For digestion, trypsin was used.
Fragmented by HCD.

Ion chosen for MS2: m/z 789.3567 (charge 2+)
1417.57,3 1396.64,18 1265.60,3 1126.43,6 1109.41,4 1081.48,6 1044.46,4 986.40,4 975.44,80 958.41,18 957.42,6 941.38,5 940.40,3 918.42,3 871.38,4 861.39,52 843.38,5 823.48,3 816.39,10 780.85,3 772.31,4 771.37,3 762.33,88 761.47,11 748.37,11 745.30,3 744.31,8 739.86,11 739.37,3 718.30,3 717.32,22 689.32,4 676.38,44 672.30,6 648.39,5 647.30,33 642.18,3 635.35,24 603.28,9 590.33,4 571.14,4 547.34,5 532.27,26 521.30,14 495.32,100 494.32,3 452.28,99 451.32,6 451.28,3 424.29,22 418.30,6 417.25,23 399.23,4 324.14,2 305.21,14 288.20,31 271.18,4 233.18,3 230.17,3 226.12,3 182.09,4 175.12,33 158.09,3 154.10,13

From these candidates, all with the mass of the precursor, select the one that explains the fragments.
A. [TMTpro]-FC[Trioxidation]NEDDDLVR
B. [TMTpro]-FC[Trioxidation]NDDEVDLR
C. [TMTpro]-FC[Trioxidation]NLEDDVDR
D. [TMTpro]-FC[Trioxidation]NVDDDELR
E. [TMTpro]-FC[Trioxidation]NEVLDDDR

The peptide is [TMTpro]-FC[Trioxidation]NVDDDELR (D).

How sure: 90%
Peak identities:
158.09,y1-NH3
175.12,y1
271.18,y2-NH3
288.20,y2
305.21,cleaved tag
399.23,y3-H2O
417.25,y3
424.29,a1
452.28,b1
532.27,y4
603.28,b2
647.30,y5
689.32,a3
717.32,b3
744.31,y6-H2O
745.30,y6-NH3
762.33,y6
780.85,p-NH3(2+)
816.39,b4
843.38,y7-H2O
861.39,y7
957.42,y8-H2O
958.41,y8-NH3
975.44,y8
1109.41,y9-NH3
1126.43,y9